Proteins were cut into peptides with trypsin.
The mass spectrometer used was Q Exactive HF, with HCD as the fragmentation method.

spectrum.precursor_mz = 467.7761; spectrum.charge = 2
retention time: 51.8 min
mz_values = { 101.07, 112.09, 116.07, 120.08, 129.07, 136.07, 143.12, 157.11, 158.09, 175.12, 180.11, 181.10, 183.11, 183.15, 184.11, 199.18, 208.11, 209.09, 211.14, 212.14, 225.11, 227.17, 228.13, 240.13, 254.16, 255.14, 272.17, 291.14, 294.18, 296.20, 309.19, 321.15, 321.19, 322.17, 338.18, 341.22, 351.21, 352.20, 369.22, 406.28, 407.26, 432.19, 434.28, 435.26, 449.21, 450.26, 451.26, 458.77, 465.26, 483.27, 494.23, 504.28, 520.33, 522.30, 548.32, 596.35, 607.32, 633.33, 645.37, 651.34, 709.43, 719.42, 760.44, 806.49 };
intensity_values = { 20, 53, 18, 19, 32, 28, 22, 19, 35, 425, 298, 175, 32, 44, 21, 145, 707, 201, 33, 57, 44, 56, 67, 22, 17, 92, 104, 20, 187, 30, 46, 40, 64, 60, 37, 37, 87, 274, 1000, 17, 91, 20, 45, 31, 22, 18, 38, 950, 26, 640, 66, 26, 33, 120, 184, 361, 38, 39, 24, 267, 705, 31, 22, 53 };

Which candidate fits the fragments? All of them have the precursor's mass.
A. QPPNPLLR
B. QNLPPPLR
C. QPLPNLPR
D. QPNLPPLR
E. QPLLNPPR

Selected: E, QPLLNPPR.

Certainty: firm
Ions assigned: 369.22 = y3 | 458.77 = parent-H2O++ | 208.11 = b2-H2O | 709.43 = y6 | 483.27 = y4 | 175.12 = y1 | 596.35 = y5 | 352.20 = y3-NH3 | 209.09 = b2-NH3 | 548.32 = b5-H2O | 199.18 = internal LL-CO | 272.17 = y2 | 255.14 = y2-NH3 | 351.21 = y3-H2O | 228.13 = internal LN | 321.19 = b3-H2O | 322.17 = b3-NH3 | 227.17 = internal LL | 112.09 = imm(R-NH3) | 806.49 = y7 | 434.28 = b4-H2O | 183.15 = internal PL-CO | 341.22 = internal LLN | 158.09 = y1-NH3 | 211.14 = internal PL | 435.26 = b4-NH3 | 465.26 = y4-H2O | 645.37 = b6-H2O | 760.44 = b7 | 101.07 = a1 | 157.11 = y1-H2O | 254.16 = y2-H2O